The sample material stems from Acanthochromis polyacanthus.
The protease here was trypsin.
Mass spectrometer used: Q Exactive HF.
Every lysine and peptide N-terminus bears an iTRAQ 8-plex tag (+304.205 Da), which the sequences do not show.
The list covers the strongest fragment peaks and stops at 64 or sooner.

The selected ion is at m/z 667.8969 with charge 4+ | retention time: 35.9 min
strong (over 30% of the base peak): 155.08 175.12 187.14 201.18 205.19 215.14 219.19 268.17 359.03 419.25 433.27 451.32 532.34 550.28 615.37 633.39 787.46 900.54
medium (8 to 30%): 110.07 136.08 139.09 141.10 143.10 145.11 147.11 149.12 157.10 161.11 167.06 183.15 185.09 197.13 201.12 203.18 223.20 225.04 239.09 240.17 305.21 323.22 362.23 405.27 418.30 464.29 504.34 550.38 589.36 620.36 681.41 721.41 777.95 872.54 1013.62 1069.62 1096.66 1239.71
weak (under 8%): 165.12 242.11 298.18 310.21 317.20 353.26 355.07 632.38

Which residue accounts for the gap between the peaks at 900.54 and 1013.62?
For a gap of 113.08, the match is leucine or isoleucine (L/I), with residue mass 113.08.

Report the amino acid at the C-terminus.
Arginine (R)

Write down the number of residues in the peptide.
The peptide has 20 residues.

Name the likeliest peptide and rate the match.
1. GAVTPGILTLTTGLSKPFMR (99%)

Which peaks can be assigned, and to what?
175.12,y1
268.17,int. PGI
298.18,int. VTP
305.21,cleaved tag
362.23,b1
405.27,a2
433.27,b2
504.34,a3
532.34,b3
550.28,y4
615.37,b4-18
620.36,y8^2
633.39,b4
721.41,y10^2
777.95,y11^2
787.46,b6
872.54,a7
900.54,b7
1013.62,b8
1069.62,y6
1096.66,b9-18
1239.71,y8

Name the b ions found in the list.
b1, b2, b3, b4, b6, b7 and b8.

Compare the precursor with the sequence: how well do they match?
Theory gives m/z 667.8975; the error is then -0.8 ppm.

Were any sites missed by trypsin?
No.

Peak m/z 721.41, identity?
Peak at m/z 721.41, assigned y10^2: the last 10 residues (TTGLSKPFMR), charge 2+.